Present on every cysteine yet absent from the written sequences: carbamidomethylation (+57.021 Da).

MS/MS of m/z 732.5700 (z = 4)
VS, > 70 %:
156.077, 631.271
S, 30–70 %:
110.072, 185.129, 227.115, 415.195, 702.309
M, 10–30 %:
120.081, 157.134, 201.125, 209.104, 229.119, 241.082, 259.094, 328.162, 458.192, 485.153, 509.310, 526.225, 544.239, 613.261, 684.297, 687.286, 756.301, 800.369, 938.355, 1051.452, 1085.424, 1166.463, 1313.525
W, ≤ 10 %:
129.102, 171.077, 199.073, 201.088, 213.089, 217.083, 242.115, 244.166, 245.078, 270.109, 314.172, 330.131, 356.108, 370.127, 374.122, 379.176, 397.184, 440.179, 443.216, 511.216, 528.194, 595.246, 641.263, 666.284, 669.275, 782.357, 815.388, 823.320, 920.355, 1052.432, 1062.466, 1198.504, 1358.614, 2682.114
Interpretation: LAEEEDLFDSAHPEEGDLDLASESTAH 90%
Elemental formula: C123H183N31O52; Explained intensity: 77%; Cleavages seen: 14 of 26; Precursor neutral mass: 2926.251 Da
Fragment matches:
ion	m/z
Imm-H	110.072
Imm-F	120.081
y1	156.077
a2	157.134
b2	185.129
internal-SE-H2O	199.073
internal-AE	201.088
internal-DL-CO	201.125
y2-H2O	209.104
internal-SE	217.083
y2	227.115
internal-DL	229.119
internal-EE-H2O	241.082
internal-ED	245.078
internal-EE	259.094
b3	314.172
y3	328.162
internal-AEE	330.131
internal-EED-H2O	356.108
internal-EED	374.122
y4-H2O	397.184
y4	415.195
b4	443.216
y5-H2O	526.225
internal-PEEGD	528.194
y5	544.239
y6-H2O	613.261
y6	631.271
b6-H2O	669.275
y7-H2O	684.297
b6	687.286
y7	702.309
b7-H2O	782.357
b7	800.369
y8	815.388
b9	1062.466

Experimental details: Origin (species): Homo sapiens. The peptide ions were fragmented by HCD.